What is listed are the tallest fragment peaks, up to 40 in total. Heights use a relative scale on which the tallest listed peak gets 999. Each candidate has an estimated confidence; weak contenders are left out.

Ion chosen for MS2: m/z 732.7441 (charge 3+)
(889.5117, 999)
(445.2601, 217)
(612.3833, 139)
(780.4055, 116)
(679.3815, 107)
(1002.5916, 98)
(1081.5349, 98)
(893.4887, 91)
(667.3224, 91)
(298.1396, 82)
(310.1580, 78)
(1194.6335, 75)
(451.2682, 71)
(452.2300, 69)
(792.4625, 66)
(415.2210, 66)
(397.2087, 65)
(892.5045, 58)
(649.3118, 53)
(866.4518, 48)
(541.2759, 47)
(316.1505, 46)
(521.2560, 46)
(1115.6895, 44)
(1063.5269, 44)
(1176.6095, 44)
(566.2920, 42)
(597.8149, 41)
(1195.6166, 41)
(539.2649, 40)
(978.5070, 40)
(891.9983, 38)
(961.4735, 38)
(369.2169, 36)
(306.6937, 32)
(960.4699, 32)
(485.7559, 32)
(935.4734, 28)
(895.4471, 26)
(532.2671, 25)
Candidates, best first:
1. IDSVPK[+226.0776]SQLLPLIDLYR: probable
Mods: biotinylation on K6
Chemical formula: C101H166N24O28S
Precursor error: +3.7 ppm
Share of listed intensity explained: 79%
Protein match: GTPase Era (era, Q1D5X6)
Residues: 131-147
Protein's organism: Myxococcus xanthus
Neutral mass: 2195.210 Da
Order not fixed by the main ion series: I1-S3, P5-K6, S7-Q8, L15-R17
Ions assigned: 298.14: b3-H2O | 316.15: b3 | 397.21: b4-H2O | 415.22: b4 | 445.26: y7++ | 451.27: y3 | 521.26: internal PK[+226.0776]S-H2O | 532.27: b8-H2O++ | 539.26: internal PK[+226.0776]S | 541.28: b8++ | 566.29: y4 | 597.81: b9++ | 667.32: internal PK[+226.0776]SQ | 679.38: y5 | 780.41: internal PK[+226.0776]SQL | 792.46: y6 | 866.45: b6 | 889.51: y7 | 893.49: internal PK[+226.0776]SQLL | 935.47: b7-H2O | 1002.59: y8 | 1063.53: b8-H2O | 1081.53: b8 | 1115.69: y9 | 1176.61: b9-H2O | 1194.63: b9

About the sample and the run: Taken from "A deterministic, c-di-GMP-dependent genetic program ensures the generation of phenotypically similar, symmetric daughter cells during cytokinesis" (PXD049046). Sampled organism(s): Myxococcus xanthus. Sample details: material: cells; treatment: biotin 100 µM and cephalexin 35 µg/ml; time: 4 h; medium: 1% CTT liquid medium; extract: streptavidin enrichment of biotinylated proteins, on-bead tryptic digest. For digestion, trypsin was used. Tandem mass spectra were obtained on Orbitrap Exploris 480 by means of HCD fragmentation.